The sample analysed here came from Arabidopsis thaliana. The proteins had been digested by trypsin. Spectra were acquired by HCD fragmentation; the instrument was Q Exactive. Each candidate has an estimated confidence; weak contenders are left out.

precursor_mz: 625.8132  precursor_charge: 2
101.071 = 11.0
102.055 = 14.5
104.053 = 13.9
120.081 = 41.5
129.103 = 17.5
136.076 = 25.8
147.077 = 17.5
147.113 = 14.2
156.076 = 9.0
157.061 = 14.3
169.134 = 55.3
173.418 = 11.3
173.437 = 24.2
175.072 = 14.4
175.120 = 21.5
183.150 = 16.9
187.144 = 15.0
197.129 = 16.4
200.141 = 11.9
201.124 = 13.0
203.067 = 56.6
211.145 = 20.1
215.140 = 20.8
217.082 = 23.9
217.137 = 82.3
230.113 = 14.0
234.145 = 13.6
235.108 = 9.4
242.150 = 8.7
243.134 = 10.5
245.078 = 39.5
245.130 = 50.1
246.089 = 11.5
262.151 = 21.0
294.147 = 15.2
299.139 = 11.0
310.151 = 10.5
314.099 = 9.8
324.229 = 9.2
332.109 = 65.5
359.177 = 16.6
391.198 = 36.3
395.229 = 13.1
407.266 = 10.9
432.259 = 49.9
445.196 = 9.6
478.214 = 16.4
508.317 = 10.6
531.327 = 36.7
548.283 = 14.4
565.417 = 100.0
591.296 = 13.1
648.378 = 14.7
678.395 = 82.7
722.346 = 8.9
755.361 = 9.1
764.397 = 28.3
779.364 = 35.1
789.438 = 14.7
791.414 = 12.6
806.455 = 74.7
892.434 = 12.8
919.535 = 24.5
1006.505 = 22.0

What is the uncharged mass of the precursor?
Applying (m/z − 1.00728) × 2 yields 1249.612 Da.

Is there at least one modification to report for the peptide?
No modifications to list.

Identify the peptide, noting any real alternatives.
LMNLGMIDESK
Confidence in the match: almost certain
Could also be: n/a

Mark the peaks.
[(147.11, "y1 +K"), (234.15, "y2 +S"), (478.21, "y4 +DE"), (591.30, "y5 +I"), (722.35, "y6 +M"), (779.36, "y7 +G"), (892.43, "y8 +L"), (1006.51, "y9 +N"), (245.13, "b2 +LM"), (359.18, "b3 +N"), (129.10, "y1-H2O"), (217.14, "a2"), (102.06, "imm. E"), (104.05, "imm. M")]

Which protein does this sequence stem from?
Methylenetetrahydrofolate reductase (NADH) 2 (MTHFR2, O80585), residues 297 to 307; it is shared, with other genes numbering 3.

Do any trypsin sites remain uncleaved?
No, none.

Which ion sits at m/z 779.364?
At m/z 779.364: y7, corresponding to the last 7 residues (GMIDESK), charge 1+.